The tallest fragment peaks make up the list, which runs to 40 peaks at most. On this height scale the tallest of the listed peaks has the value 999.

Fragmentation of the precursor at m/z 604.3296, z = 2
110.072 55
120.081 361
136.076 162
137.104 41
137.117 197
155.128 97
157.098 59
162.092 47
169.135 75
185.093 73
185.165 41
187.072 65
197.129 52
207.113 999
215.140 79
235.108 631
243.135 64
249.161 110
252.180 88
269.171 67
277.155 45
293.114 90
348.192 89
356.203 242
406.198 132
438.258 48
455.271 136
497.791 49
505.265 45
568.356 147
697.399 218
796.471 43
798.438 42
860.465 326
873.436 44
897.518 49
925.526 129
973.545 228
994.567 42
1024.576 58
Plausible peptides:
- SFLYEIVSNK[+8.0142], 99%
Mods: a heavy SILAC label on K10 | Chemical formula: C50[13C]6H86N10[15N]2O17 | Theoretical neutral mass: 1206.6376 Da | Mass error: +5.8 ppm | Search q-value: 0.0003 | Protein's organism: Homo sapiens | Neutral mass: 1206.645 Da
Assignments: {"120.08": "immonium F", "136.08": "immonium Y", "137.12": "y1-H2O+", "155.13": "y1+", "207.11": "a2+", "215.14": "int EI-CO", "235.11": "b2+", "243.14": "int EI", "249.16": "int LY-CO", "269.17": "y2+", "277.16": "int LY", "293.11": "int YE", "348.19": "b3+", "356.20": "y3+", "406.20": "int LYE", "455.27": "y4+", "505.27": "int YEIV", "568.36": "y5+", "697.40": "y6+", "860.47": "y7+", "973.55": "y8+"}

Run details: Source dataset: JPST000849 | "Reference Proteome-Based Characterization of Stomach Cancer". Source species: Homo sapiens. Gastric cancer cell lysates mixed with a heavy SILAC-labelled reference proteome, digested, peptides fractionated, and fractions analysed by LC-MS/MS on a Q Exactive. Sample details: strain: SNU-16; material: cells; health: stomach cancer; fraction: fraction 6. Protein digestion was performed with trypsin. Data were collected with HCD fragmentation on Q Exactive.